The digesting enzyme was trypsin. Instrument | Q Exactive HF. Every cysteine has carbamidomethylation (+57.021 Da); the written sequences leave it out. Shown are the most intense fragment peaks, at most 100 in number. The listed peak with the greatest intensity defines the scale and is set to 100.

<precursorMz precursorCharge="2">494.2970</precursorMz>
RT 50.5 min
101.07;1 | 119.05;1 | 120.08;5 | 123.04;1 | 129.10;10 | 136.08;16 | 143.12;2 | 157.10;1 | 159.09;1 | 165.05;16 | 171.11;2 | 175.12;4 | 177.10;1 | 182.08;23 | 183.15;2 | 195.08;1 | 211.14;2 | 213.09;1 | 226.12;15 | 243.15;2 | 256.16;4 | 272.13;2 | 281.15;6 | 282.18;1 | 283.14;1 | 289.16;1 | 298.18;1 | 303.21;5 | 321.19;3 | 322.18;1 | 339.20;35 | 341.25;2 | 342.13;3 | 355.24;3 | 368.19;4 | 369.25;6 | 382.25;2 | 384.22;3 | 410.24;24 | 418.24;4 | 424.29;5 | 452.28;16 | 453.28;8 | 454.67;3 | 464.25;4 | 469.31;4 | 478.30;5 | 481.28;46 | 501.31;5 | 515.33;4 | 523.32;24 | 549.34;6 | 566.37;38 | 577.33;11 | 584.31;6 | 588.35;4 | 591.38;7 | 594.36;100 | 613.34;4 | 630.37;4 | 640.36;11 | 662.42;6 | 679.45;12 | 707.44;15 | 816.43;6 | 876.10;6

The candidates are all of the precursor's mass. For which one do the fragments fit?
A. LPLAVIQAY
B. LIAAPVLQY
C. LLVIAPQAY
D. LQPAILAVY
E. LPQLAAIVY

Candidate E, LPQLAAIVY. In terms of matched b and y ions, the counts are 2 for A, 2 for B, 1 for C, 6 for D and 8 for E.

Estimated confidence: secure, 99%
Ion assignments:
101.07 Q immonium
136.08 Y immonium
182.08 y1
183.15 a2
211.14 b2
226.12 internal-PQ
256.16 internal-LAA
281.15 y2
321.19 b3-18
339.20 b3
355.24 internal-AAIV
369.25 internal-LAAI
384.22 internal-QLAA
410.24 internal-PQLA
424.29 a4
452.28 b4
481.28 internal-PQLAA
523.32 b5
566.37 a6
577.33 b6-17
594.36 b6
679.45 a7
707.44 b7